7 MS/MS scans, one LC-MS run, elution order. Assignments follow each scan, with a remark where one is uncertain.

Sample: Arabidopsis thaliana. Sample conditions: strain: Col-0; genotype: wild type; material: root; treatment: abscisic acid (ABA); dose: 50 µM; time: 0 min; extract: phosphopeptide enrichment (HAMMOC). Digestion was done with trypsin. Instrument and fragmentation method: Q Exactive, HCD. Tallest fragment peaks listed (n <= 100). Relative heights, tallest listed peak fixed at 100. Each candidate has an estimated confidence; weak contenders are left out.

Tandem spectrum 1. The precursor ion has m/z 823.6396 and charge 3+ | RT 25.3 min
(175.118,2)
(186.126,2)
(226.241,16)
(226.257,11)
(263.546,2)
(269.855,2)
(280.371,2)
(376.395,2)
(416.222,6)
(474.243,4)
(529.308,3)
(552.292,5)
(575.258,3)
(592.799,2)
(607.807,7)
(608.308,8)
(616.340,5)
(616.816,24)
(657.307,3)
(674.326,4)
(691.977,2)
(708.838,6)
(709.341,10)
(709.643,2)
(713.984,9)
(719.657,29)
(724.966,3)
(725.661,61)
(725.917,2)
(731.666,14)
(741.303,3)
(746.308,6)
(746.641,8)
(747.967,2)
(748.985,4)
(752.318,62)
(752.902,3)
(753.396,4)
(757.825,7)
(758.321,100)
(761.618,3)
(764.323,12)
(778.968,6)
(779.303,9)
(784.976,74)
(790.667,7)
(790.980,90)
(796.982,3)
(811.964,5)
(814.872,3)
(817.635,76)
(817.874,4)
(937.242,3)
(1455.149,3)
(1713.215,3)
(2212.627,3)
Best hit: EGYRS[+79.9663]S[+79.9663]DS[+79.9663]DERGHHSLPGSR (confidence 75%); alternatively EGY[+79.9663]RS[+79.9663]SDS[+79.9663]DERGHHSLPGSR (confidence 20%); alternatively EGY[+79.9663]RSS[+79.9663]DS[+79.9663]DERGHHSLPGSR (confidence 5%)
Too few site-determining ions to place the modification firmly.
Peaks accounted for (top candidate): {"y1": 175.12, "y4": 416.22, "y9(2+)": 474.24, "y5": 529.31, "y10(2+)": 552.29, "b5-H3PO4": 575.26, "y11-H2O(2+)": 607.81, "y11-H2O(2+)+i": 608.31, "y6": 616.34, "y11(2+)": 616.82, "y12(2+)": 674.33, "y13-H3PO4(2+)": 708.84, "y13-H3PO4(2+)+i": 709.34, "y7": 753.40, "y13(2+)": 757.83, "y18(3+)": 761.62, "prec-H3PO4(3+)": 790.98, "prec-H2O(3+)": 817.64, "b7-H2O": 937.24}

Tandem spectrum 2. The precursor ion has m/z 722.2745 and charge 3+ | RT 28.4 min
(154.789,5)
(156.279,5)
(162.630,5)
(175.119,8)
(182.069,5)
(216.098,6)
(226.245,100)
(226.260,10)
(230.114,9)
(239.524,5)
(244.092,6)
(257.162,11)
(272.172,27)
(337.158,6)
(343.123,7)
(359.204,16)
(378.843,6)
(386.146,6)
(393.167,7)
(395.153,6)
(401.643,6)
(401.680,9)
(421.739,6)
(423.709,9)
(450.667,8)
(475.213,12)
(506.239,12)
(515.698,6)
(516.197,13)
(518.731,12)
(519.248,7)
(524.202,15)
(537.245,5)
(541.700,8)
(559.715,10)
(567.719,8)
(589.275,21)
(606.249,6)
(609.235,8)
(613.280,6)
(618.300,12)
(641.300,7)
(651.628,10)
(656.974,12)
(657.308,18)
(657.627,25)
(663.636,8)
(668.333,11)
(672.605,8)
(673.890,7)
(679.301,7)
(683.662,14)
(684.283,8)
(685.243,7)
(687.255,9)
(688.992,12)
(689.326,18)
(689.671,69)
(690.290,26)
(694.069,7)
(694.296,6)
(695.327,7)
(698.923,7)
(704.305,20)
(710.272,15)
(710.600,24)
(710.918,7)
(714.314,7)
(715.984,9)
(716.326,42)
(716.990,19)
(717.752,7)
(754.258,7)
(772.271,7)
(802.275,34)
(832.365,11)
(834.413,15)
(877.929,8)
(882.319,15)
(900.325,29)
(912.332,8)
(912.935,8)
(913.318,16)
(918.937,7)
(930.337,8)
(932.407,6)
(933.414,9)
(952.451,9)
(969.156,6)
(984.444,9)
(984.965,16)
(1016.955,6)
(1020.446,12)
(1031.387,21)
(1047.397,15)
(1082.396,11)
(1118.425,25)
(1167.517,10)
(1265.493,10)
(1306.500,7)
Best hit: none found

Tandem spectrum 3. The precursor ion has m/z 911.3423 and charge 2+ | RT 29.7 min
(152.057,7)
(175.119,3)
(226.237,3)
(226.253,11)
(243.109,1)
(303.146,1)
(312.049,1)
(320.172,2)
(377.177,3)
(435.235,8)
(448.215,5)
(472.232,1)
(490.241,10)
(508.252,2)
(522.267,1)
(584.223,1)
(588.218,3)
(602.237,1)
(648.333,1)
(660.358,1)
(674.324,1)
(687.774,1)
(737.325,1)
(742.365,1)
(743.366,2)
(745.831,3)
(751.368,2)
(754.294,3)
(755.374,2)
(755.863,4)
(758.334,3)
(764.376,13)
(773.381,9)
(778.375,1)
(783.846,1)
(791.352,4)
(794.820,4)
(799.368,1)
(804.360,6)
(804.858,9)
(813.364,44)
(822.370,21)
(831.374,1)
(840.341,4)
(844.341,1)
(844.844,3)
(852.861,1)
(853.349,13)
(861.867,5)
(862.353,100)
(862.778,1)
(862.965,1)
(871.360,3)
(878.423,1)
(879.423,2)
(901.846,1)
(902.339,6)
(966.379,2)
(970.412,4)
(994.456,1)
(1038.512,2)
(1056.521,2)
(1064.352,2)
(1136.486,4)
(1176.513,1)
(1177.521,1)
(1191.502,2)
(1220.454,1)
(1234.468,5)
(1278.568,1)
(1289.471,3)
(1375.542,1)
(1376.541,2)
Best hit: YRTS[+79.9663]PS[+79.9663]PDRS[+79.9663]PYR (confidence 85%); alternatively YRT[+79.9663]SPS[+79.9663]PDRS[+79.9663]PYR (confidence 10%)
Too few site-determining ions to place the modification firmly.
Modifications: phosphorylation on S4, phosphorylation on S6 and phosphorylation on S10 | Stretches of unproven order: Y1-R2, T3-S4, P5-S6, P7-D8, P11-Y12
Peaks accounted for (top candidate): {"y1": 175.12, "b2-NH3": 303.15, "b2": 320.17, "y3": 435.24, "b4-H3PO4": 490.24, "y4-H2O": 584.22, "b4": 588.22, "y4": 602.24, "y5-H3PO4": 660.36, "b6-H3PO4": 754.29, "y5": 758.33, "prec-H3PO4(2+)": 862.35, "prec-H2O(2+)": 902.34, "b8-H3PO4": 966.38, "y7": 970.41, "b8": 1064.35, "y9-H3PO4": 1136.49, "b9": 1220.45, "y9": 1234.47, "b10-H3PO4": 1289.47}

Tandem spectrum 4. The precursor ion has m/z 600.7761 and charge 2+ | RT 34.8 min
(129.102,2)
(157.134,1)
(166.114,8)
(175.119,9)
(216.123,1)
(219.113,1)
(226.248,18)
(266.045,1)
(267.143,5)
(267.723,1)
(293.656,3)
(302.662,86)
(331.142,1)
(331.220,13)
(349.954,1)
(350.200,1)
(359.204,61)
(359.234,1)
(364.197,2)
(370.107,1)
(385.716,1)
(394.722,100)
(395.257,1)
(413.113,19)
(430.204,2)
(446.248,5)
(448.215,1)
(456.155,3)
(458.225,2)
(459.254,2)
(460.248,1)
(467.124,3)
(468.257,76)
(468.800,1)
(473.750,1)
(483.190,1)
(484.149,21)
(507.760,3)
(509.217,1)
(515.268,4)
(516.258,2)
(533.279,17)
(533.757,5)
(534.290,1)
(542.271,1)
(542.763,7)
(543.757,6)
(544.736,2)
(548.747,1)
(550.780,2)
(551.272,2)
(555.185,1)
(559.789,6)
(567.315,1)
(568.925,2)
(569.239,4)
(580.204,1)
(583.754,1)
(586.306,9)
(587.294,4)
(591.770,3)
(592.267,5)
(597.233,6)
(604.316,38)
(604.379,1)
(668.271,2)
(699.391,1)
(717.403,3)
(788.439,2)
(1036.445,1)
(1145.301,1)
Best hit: NC[+47.9847]FAIASDRR (confidence 90%)
Modifications: trioxidation on C2 | Stretches of unproven order: none
Peaks accounted for: {"y1": 175.12, "int(FA)": 219.11, "b2": 266.05, "y5-H2O(2+)": 293.66, "y5(2+)": 302.66, "y2": 331.22, "y6-H2O(2+)": 350.20, "y6(2+)": 359.20, "int(C[+47.9847]FA)": 370.11, "y7-H2O(2+)": 385.72, "y7(2+)": 394.72, "b3": 413.11, "int(ASDR)": 430.20, "y3": 446.25, "a4": 456.16, "y8-H2O(2+)": 459.25, "b4-NH3": 467.12, "y8(2+)": 468.26, "int(C[+47.9847]FAI)": 483.19, "b4": 484.15, "y4-H2O": 515.27, "y4": 533.28, "y9(2+)": 543.76, "a5": 569.24, "b5-NH3": 580.20, "y5-H2O": 586.31, "y5-NH3": 587.29, "prec-H2O(2+)": 591.77, "prec-NH3(2+)": 592.27, "b5": 597.23, "y5": 604.32, "b6": 668.27, "y6-H2O": 699.39, "y6": 717.40, "y7": 788.44}

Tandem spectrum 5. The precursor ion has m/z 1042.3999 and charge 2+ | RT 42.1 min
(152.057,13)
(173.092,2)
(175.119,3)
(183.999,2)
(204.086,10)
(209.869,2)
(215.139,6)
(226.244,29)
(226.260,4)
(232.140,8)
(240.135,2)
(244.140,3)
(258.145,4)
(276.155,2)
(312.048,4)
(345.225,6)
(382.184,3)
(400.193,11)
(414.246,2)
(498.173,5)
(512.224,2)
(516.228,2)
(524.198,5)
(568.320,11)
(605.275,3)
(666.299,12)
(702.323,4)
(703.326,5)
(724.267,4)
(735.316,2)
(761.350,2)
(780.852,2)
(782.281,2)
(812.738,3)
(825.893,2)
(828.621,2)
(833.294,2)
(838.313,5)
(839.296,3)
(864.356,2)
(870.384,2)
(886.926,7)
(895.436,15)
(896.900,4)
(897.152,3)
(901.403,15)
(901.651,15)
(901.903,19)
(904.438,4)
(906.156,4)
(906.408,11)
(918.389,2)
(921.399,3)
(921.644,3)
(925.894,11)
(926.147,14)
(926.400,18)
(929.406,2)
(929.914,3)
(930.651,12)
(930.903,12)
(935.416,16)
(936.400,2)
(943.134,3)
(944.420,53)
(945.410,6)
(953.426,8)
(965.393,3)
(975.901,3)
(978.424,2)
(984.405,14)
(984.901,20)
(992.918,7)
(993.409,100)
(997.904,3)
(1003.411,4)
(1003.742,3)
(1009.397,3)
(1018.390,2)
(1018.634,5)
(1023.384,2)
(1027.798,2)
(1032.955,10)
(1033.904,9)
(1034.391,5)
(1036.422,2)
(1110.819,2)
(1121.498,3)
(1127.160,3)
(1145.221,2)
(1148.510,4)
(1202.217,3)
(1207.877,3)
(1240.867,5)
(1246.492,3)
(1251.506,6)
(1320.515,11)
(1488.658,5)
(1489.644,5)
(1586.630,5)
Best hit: SRSS[+79.9663]PENGQVES[+79.9663]PGS[+79.9663]IGR (confidence 85%); alternatively SRS[+79.9663]SPENGQVES[+79.9663]PGS[+79.9663]IGR (confidence 10%)
Too few site-determining ions to place the modification firmly.
Modifications: phosphorylation on S4, phosphorylation on S12 and phosphorylation on S15 | Stretches of unproven order: S1-R2, S3-S4, P5-E6, G8-Q9, V10-E11, P13-G14
Peaks accounted for (top candidate): {"y1": 175.12, "y2": 232.14, "b2": 244.14, "y3": 345.23, "b4-H3PO4": 400.19, "y4-H3PO4": 414.25, "b4": 498.17, "y4": 512.22, "y6-H3PO4": 568.32, "y6": 666.30, "b6": 724.27, "y7-H3PO4": 735.32, "y7": 833.29, "b7": 838.31, "y8-H3PO4": 864.36, "prec-H3PO4(2+)": 993.41, "b9": 1023.38, "y11-H3PO4": 1148.51, "y11": 1246.49, "b11": 1251.51, "b12-H3PO4": 1320.52, "y14-H3PO4": 1488.66, "y14": 1586.63}

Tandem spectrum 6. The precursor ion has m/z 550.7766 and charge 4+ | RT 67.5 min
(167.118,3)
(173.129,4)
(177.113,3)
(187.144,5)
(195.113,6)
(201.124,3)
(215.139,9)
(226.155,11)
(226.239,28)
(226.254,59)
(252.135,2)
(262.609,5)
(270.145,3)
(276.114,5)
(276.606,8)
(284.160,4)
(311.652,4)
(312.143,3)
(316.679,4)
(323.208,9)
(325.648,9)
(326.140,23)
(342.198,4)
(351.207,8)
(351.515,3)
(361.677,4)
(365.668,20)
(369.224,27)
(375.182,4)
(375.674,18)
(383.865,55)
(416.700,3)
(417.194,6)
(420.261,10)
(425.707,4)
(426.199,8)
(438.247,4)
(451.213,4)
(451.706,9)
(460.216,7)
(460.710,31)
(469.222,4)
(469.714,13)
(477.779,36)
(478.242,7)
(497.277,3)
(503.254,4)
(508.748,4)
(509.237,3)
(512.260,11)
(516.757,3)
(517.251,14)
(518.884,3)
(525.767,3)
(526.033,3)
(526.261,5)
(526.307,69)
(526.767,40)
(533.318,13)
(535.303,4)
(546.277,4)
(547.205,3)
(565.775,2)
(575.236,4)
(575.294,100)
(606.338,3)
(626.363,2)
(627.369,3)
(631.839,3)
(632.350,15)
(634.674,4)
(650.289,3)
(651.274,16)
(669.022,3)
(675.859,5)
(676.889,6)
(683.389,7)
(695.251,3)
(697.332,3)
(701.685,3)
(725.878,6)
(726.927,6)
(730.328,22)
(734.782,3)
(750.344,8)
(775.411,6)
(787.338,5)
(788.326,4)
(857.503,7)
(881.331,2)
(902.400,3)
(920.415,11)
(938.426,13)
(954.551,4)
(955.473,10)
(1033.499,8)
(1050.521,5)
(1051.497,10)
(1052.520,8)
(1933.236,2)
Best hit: PSDNHVVTSLPPPKPPS[+79.9663]PPR with an M+1 precursor (confidence 90%)
Modifications: phosphorylation on S17 | Stretches of unproven order: P1-H5, P13-K14, P15-S17, P18-R20
Peaks accounted for: {"int(PP-CO)": 167.12, "int(VT-CO)": 173.13, "int(PP)": 195.11, "int(VT)": 201.12, "int(PK)": 226.16, "b5(2+)": 276.11, "y6-H3PO4(2+)": 316.68, "int(PPK)": 323.21, "b6(2+)": 325.65, "y9(3+)": 351.52, "y6(2+)": 365.67, "y3": 369.22, "b7(2+)": 375.18, "y10(3+)": 383.87, "b8-H2O(2+)": 416.70, "b8-NH3(2+)": 417.19, "int(PPPK)": 420.26, "b8(2+)": 425.71, "y4-H3PO4": 438.25, "b9-H2O(2+)": 460.22, "b9-NH3(2+)": 460.71, "b9(2+)": 469.22, "y9-H3PO4(2+)": 477.78, "y8(2+)": 478.24, "b10-H2O(2+)": 516.76, "b10-NH3(2+)": 517.25, "b10(2+)": 525.77, "prec-H3PO4(4+)": 526.03, "y10-H3PO4(2+)": 526.31, "y9(2+)": 526.77, "y5-H3PO4": 535.30, "prec-NH3(4+)": 546.28, "b11-NH3(2+)": 565.78, "y10(2+)": 575.29, "y12-H3PO4(2+)": 626.36, "y11(2+)": 631.84, "y6-H3PO4": 632.35, "b6": 650.29, "y13-H3PO4(2+)": 676.89, "y13(2+)": 725.88, "y6": 730.33, "y14(2+)": 775.41, "y8-H3PO4": 857.50, "b9-NH3": 920.42, "y9-H3PO4": 954.55, "y8": 955.47, "b10-NH3": 1033.50, "b10": 1050.52, "y9": 1052.52}

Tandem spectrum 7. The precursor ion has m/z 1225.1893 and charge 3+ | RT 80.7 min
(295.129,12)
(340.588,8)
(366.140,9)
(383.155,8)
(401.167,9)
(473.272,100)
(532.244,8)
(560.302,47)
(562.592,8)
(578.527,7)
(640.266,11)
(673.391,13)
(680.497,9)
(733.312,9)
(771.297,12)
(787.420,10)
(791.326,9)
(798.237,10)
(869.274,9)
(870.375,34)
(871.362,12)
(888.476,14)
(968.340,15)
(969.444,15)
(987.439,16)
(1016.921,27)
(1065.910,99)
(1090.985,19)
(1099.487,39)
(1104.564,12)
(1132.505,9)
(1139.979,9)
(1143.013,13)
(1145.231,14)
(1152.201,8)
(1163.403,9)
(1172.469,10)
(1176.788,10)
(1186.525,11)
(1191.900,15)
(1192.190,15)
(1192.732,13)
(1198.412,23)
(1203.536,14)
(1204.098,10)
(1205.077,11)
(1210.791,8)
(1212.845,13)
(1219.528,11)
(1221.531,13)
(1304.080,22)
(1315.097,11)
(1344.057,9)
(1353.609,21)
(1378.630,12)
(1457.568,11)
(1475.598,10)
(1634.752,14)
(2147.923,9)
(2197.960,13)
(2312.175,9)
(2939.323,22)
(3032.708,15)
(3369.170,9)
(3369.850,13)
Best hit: M[+15.9949]EQS[+79.9663]PEAVVYASSPSESYGTEENSETNLSPQTK with an M+1 precursor (confidence 90%)
Modifications: oxidation on M1 and phosphorylation on S4 | Stretches of unproven order: M1-E6, V9-A11, P14-Y18, G19-N23, S24-E25, P30-K33
Peaks accounted for: {"int(SPSE)": 401.17, "y4": 473.27, "y5": 560.30, "y6": 673.39, "b7-H3PO4": 771.30, "y7": 787.42, "b6": 798.24, "b7": 869.27, "b8-H3PO4": 870.38, "y8": 888.48, "b8": 968.34, "b9-H3PO4": 969.44, "y20-NH3(2+)": 1090.99, "y20(2+)": 1099.49, "y10": 1104.56, "b10-H3PO4": 1132.51, "y21(2+)": 1143.01, "y22(2+)": 1186.53, "prec-H3PO4(3+)": 1192.19, "b11-H3PO4": 1203.54, "b13-H2O": 1457.57, "b13": 1475.60, "y15": 1634.75, "y20": 2197.96}